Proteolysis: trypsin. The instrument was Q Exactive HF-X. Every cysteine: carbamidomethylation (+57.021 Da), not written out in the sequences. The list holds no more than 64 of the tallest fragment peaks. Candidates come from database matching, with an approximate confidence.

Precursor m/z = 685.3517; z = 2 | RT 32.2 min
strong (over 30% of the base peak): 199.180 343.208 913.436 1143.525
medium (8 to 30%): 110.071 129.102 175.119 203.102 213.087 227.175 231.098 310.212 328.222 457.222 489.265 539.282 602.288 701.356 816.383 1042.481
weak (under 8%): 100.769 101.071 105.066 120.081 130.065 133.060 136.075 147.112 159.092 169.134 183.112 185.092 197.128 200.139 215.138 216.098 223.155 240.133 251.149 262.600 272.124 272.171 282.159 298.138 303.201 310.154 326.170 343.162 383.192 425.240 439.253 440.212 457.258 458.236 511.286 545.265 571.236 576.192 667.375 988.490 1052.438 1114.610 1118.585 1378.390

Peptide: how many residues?
Number of residues: 13.

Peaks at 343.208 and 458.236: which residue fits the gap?
The gap is 115.028, which matches aspartate (D), residue mass 115.027.

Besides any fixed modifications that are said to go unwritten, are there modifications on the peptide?
No modification to report.

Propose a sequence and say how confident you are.
LLTEPDVGSDPAR
Match probability: 99%
Lower-ranked matches: n/a

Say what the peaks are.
{"913.436": "y9", "343.208": "y3", "199.180": "a2", "1143.525": "y11", "227.175": "b2", "457.222": "y9++", "701.356": "y7", "602.288": "y6", "1042.481": "y10", "231.098": "internal TE", "328.222": "b3", "310.212": "b3-H2O", "213.087": "internal PD", "816.383": "y8", "203.102": "internal TE-CO", "175.119": "y1", "197.128": "internal LT-H2O", "185.092": "internal PD-CO", "439.253": "b4-H2O", "215.138": "internal LT", "571.236": "internal PDVGSD", "545.265": "y5", "458.236": "y4", "272.124": "internal DVG"}